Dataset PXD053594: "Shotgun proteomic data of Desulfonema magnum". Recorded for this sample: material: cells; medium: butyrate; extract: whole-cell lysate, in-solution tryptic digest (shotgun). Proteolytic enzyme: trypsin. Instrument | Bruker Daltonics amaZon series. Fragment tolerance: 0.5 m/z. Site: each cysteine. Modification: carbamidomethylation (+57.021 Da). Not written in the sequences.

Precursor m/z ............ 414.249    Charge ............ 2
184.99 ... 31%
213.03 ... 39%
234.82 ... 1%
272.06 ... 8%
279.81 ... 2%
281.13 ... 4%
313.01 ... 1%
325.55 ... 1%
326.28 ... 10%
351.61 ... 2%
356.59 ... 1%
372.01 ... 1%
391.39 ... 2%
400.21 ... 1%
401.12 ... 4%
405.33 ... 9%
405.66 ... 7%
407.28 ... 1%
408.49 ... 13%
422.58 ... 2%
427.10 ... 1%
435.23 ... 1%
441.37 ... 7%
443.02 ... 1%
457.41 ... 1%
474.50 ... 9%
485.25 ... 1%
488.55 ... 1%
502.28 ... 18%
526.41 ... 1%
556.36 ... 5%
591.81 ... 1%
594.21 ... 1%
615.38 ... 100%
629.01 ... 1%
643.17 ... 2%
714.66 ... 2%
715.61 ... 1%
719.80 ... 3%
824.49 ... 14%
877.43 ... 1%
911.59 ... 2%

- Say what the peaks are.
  [(272.06, "y(2)"), (401.12, "y(3)"), (502.28, "y(4)"), (615.38, "y(5)"), (213.03, "b(2)"), (326.28, "b(3)"), (556.36, "b(5)"), (184.99, "a(2)"), (405.33, "precursor-H2O 2+")]

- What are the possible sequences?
  IVITEPR
Match confidence: 99%

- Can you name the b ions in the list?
  b2, b3 and b5.